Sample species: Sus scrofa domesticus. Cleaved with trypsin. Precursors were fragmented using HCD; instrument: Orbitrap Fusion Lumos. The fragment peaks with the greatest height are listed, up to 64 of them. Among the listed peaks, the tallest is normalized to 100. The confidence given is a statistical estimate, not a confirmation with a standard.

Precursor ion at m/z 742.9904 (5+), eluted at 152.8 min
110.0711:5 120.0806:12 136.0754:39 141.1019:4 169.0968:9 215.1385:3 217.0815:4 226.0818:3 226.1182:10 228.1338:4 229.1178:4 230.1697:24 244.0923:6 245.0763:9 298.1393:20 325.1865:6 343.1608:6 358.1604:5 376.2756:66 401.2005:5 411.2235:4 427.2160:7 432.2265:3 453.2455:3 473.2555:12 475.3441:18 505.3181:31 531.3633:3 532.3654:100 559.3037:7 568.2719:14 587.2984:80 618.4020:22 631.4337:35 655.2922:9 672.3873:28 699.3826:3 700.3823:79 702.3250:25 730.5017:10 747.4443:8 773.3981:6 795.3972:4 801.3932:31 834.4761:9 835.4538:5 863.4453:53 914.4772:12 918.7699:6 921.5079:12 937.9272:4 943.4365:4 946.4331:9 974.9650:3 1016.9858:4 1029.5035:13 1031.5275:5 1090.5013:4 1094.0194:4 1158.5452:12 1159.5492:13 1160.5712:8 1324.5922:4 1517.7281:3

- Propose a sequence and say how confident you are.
  (+229.16)-GGENIYPAELEDFFHTHPQVQDVQVVGVK(+229.16) (confidence 99%)

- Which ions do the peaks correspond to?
  110.0711 -> Imm-H | 120.0806 -> Imm-F | 136.0754 -> Imm-Y | 141.1019 -> internal PA-CO | 169.0968 -> internal PA | 217.0815 -> internal ED-CO | 226.0818 -> internal EN-H2O | 226.1182 -> internal PQ | 228.1338 -> internal NI | 230.1697 -> tag ion | 244.0923 -> internal EN | 245.0763 -> internal ED | 298.1393 -> internal PAE | 325.1865 -> internal PQV | 343.1608 -> internal VQD | 358.1604 -> internal LED | 376.2756 -> y1+ | 411.2235 -> internal PAEL | 453.2455 -> internal PQVQ | 473.2555 -> b3+ | 475.3441 -> y2+ | 532.3654 -> y3+ | 559.3037 -> a4+ | 568.2719 -> internal PQVQD | 587.2984 -> b4+ | 631.4337 -> y4+ | 655.2922 -> internal PAELED | 672.3873 -> a5+ | 700.3823 -> b5+ | 730.5017 -> y5+ | 835.4538 -> a6+ | 863.4453 -> b6+ | 918.7699 -> b22+++ | 974.9650 -> b15++ | 1016.9858 -> b16-NH3++ | 1031.5275 -> b8+ | 1094.0194 -> b17++ | 1160.5712 -> b9+ | 1517.7281 -> b12+

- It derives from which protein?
  Medium-chain acyl-CoA ligase ACSF2, mitochondrial (ACSF2, A0A8D1GYE4), residues 642 to 670 (not unique: other genes encoding it, 16).

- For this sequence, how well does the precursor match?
  The calculated m/z comes out at 742.9902, for an error of +0.3 ppm.